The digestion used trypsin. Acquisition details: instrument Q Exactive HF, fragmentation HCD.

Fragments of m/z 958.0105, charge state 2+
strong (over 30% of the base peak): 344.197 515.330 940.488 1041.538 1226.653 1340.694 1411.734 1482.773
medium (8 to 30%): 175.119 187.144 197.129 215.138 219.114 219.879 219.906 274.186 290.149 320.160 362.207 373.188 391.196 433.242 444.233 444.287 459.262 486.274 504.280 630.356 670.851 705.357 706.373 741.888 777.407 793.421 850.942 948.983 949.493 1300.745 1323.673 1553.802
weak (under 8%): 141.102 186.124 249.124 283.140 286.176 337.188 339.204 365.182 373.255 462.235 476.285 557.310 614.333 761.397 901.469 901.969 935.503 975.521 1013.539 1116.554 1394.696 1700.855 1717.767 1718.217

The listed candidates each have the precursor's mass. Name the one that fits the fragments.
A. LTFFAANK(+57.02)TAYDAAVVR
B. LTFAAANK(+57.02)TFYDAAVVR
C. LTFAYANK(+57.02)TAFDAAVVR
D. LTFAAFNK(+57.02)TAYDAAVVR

B (LTFAAANK(+57.02)TFYDAAVVR). Series b and y, matched ions: 14 for A, 25 for B, 17 for C and 20 for D.

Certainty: fairly confident, 90%
Ion assignments:
- 1041.538: y9
- 515.330: y5
- 1340.694: y11
- 1411.734: y12
- 940.488: y8
- 344.197: b3-H2O
- 1482.773: y13
- 1226.653: y10
- 793.421: y7
- 175.119: y1
- 777.407: y14^2
- 1553.802: y14
- 320.160: internal TFA
- 630.356: y6
- 850.942: y15^2
- 741.888: y13^2
- 391.196: internal TFAA
- 706.373: y12^2
- 433.242: b4
- 949.493: prec-NH3^2
- 215.138: b2
- 197.129: b2-H2O
- 290.149: internal FAA
- 219.114: internal FA
- 486.274: b5-H2O
- 670.851: y11^2
- 1323.673: y11-NH3
- 444.287: y4
- 274.186: y2
- 504.280: b5
- 187.144: a2
- 362.207: b3
- 249.124: internal TF
- 901.969: y16^2 isotope
- 462.235: y8-NH3^2
- 557.310: b6-H2O
- 373.255: y3
- 476.285: a5
- 1394.696: y12-NH3
- 901.469: y16^2
- 975.521: b9